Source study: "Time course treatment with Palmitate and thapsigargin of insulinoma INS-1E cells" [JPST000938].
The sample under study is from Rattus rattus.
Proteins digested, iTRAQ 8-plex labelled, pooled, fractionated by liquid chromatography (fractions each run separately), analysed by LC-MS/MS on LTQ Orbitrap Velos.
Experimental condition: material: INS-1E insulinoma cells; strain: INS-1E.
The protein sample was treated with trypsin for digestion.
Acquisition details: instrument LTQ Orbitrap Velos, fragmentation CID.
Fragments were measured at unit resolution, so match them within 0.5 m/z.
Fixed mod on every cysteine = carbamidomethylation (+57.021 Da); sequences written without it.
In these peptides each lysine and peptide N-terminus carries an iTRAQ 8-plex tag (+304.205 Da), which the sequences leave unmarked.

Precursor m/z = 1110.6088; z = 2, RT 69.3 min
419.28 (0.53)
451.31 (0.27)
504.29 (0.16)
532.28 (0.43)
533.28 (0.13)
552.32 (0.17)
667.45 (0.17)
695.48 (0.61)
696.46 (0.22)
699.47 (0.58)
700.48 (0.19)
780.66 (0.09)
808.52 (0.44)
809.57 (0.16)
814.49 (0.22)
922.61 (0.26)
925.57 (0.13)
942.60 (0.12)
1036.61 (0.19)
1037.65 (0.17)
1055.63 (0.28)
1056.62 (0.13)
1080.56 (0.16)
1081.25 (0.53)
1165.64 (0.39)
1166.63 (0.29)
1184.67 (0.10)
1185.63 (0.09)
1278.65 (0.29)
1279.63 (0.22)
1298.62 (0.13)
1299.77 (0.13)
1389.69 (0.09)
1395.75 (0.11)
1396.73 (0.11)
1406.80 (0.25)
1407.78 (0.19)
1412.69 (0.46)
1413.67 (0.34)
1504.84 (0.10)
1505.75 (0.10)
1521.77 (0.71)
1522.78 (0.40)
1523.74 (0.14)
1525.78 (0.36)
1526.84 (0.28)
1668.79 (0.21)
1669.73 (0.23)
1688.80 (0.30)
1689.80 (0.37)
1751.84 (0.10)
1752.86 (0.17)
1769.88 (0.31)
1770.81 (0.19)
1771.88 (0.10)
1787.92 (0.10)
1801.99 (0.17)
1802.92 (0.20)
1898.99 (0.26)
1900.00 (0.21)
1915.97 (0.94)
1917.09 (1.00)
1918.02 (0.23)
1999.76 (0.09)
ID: NLYINNELQDFTK, probability 0.99
Modifications: only the fixed ones
Molecular formula: C86[13C]14H158N24[15N]2O30
Theoretical neutral mass: 2219.2048 Da
Mass error: -0.8 ppm
Explained intensity: 73%
Measured neutral mass: 2219.203 Da
Order not shown by the fragments: none
Identified fragments: b(10) (1521.77); b(3) (695.48); y(3) (699.47); b(1) (419.28); y(9) (1412.69); b(4) (808.52); b(2) (532.28); b(10) iso1 (1522.78); b(7) (1165.64); y(11) iso1 (1689.80); y(10) (1525.78); y(9) iso1 (1413.67); b(12) (1769.88); y(11) (1688.80); b(8) (1278.65); y(10) iso1 (1526.84); y(6) (1055.63); y(1) (451.31); b(5) (922.61); b(9) (1406.80); b(11) iso1 (1669.73); y(4) (814.49); b(8) iso1 (1279.63); b(3) iso1 (696.46); b(11) (1668.79); y(12) iso1 (1802.92); y(3) iso1 (700.48); b(9) iso1 (1407.78); b(12) iso1 (1770.81); b(6) (1036.61); a(3) (667.45); y(2) (552.32); y(12) (1801.99); b(12)-17 (1752.86); b(4) iso1 (809.57); a(2) (504.29); b(2) iso1 (533.28); y(5)-17 (925.57); y(6) iso1 (1056.62); y(8) (1298.62); y(5) (942.60); y(9)-17 (1395.75); y(9)-17 iso1 (1396.73); b(10)-17 iso1 (1505.75); b(10)-17 (1504.84); b(12)-18 (1751.84); y(7) (1184.67); y(7) iso1 (1185.63); b(9)-17 (1389.69)